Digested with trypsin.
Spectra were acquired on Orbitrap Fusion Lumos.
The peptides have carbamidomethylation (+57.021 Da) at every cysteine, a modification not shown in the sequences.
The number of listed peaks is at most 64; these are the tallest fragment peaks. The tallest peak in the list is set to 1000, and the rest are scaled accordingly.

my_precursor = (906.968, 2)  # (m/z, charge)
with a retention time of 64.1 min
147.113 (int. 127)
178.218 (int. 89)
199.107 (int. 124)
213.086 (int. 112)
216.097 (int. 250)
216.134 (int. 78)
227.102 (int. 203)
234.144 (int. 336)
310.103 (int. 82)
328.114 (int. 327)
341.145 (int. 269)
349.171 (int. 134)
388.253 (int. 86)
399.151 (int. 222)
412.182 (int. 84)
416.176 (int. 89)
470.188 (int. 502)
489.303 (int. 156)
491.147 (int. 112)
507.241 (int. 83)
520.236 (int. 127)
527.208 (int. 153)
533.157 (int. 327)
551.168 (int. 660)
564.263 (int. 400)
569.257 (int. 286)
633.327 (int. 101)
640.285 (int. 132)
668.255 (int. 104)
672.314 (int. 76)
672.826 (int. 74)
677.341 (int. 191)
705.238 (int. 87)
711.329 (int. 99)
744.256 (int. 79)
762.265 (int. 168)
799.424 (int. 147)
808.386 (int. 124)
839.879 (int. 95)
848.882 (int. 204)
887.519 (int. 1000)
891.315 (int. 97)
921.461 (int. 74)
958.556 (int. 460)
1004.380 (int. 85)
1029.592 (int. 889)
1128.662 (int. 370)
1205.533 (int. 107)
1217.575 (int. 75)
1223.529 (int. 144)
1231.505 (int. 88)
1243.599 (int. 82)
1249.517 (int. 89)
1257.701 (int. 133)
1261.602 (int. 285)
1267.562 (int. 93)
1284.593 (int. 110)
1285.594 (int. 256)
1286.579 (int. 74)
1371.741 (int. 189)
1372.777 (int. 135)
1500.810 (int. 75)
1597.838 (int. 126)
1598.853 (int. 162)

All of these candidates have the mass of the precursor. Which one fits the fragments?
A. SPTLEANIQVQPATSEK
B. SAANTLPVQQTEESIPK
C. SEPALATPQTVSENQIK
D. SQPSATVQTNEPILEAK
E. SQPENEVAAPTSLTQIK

Answer: E
Looking at matched b and y ions, we get 1 for A, 1 for B, 2 for C, 5 for D and 12 for E.

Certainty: 99%
Ion assignments:
147.113  y1
388.253  y3
489.303  y4
887.519  y8
958.556  y9
1029.592  y10
1128.662  y11
1257.701  y12
1371.741  y13
1597.838  y15
799.424  y15^2
216.097  b2
668.255  b6-NH3
341.145  int(PEN)
470.188  int(PENE)
569.257  int(PENEV)
1598.853  y15 iso1